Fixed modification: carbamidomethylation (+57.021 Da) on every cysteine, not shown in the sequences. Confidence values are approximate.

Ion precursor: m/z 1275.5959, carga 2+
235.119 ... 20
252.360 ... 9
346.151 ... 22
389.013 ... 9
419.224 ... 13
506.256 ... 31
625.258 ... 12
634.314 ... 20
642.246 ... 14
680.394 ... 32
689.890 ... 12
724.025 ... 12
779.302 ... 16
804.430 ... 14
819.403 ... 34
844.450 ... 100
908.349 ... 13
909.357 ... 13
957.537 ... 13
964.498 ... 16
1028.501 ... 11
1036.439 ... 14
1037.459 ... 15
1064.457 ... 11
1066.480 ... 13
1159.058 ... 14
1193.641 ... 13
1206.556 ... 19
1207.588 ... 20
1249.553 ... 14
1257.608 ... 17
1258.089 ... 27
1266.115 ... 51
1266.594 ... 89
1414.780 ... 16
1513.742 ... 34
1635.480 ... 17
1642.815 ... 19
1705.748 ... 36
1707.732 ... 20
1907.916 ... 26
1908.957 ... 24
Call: HPEYDHEKPDQSEIPLQSGTNK at M+1, 0.90
Calculated monoisotopic mass: 2548.1830 Da
Matched intensity: 58%
Neutral mass: 2549.177 Da (M+1 peak)
Ions assigned: 235.119 (b2); 346.151 (b3-H2O); 419.224 (y4); 506.256 (y5); 634.314 (y6); 642.246 (b5); 779.302 (b6); 844.450 (y8); 908.349 (b7); 909.357 (b7 iso1); 957.537 (y9); 1036.439 (b8); 1206.556 (y21²⁺); 1266.115 (precursor-H2O²⁺); 1266.594 (precursor-NH3²⁺); 1513.742 (y14); 1705.748 (b14); 1907.916 (y17)

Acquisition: The digesting enzyme was trypsin. Fragmentation method: HCD.